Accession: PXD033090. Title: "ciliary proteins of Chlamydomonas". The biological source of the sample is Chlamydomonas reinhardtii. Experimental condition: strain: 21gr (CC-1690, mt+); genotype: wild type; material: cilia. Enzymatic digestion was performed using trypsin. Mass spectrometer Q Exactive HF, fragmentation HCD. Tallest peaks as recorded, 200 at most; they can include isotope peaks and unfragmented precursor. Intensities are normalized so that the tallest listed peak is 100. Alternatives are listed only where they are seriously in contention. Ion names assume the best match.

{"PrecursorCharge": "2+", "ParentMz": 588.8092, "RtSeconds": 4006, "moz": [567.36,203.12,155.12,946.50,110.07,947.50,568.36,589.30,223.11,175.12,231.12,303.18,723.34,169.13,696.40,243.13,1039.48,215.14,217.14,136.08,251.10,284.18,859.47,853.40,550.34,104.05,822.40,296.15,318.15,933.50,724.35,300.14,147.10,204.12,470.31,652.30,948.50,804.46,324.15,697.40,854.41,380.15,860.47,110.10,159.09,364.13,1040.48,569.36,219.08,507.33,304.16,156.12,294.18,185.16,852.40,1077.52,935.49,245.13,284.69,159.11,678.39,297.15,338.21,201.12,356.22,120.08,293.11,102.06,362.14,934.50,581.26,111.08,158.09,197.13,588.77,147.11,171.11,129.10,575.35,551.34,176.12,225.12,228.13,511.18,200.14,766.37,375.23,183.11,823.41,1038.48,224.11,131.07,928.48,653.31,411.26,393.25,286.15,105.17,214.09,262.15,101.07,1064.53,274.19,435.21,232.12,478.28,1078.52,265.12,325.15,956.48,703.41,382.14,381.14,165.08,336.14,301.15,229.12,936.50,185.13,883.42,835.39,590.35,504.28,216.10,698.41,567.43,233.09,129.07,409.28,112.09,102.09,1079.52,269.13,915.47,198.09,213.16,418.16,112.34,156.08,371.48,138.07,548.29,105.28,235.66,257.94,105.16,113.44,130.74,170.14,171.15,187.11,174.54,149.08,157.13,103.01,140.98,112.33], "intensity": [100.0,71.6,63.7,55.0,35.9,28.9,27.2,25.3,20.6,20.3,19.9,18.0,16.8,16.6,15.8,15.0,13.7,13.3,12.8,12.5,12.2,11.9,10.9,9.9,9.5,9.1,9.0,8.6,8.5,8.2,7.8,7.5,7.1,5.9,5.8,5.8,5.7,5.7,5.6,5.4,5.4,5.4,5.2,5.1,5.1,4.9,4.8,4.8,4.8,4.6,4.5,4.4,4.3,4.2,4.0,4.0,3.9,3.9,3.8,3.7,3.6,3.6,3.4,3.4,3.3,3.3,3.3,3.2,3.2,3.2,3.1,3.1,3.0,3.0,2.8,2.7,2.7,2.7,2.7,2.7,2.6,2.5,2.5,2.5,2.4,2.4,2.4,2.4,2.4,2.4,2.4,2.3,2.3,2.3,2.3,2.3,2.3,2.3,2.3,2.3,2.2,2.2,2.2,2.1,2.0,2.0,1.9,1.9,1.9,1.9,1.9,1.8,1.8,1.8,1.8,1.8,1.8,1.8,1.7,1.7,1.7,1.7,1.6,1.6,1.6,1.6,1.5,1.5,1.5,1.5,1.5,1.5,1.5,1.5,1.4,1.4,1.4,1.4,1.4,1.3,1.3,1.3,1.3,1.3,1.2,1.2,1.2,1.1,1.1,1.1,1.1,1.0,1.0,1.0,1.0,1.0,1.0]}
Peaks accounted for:
* 175.12 = y1
* 274.19 = y2
* 470.31 = y4
* 567.36 = y5
* 284.18 = y5++
* 696.40 = y6
* 859.47 = y7
* 946.50 = y8
* 231.12 = b2
* 318.15 = b3
* 158.09 = y1-NH3
* 550.34 = y5-NH3
* 678.39 = y6-H2O
* 928.48 = y8-H2O
* 300.14 = b3-H2O
* 203.12 = a2
* 169.13 = int PV-CO
* 197.13 = int PV
* 219.08 = int MS
* 223.11 = int SY-CO
* 233.09 = int SY-H2O
* 251.10 = int SY
* 265.12 = int YE-CO
* 293.11 = int YE
* 294.18 = int PPV
* 362.14 = int SYE-H2O
* 364.13 = int MSY-H2O
* 380.15 = int SYE
* 382.14 = int MSY
* 393.25 = int PPVV
* 511.18 = int MSYE
* 102.06 = immonium E
* 104.05 = immonium M
* 112.09 = immonium R-NH3
* 136.08 = immonium Y
* 170.14 = int PV-CO isotope
* 176.12 = y1 isotope
* 204.12 = a2 isotope
* 224.11 = int SY-CO isotope
* 232.12 = b2 isotope
* 284.69 = y5++ isotope
* 551.34 = y5-NH3 isotope
* 568.36 = y5 isotope
* 569.36 = y5 2nd isotope
* 697.40 = y6 isotope
* 698.41 = y6 2nd isotope
* 860.47 = y7 isotope
* 947.50 = y8 isotope
* 948.50 = y8 2nd isotope
Rank 1: VMSYEPPVVR (99%)
Molecular formula: C53H85N13O15S
Calculated monoisotopic mass: 1175.6009 Da
Error: +2.5 ppm
Bond coverage: 7 of 9
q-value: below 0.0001
Protein match: PF6 protein (CHLRE_10g434400v5, Q9ATK5)
Location: 1758-1767
Organism: Chlamydomonas reinhardtii
Observed mass: 1175.604 Da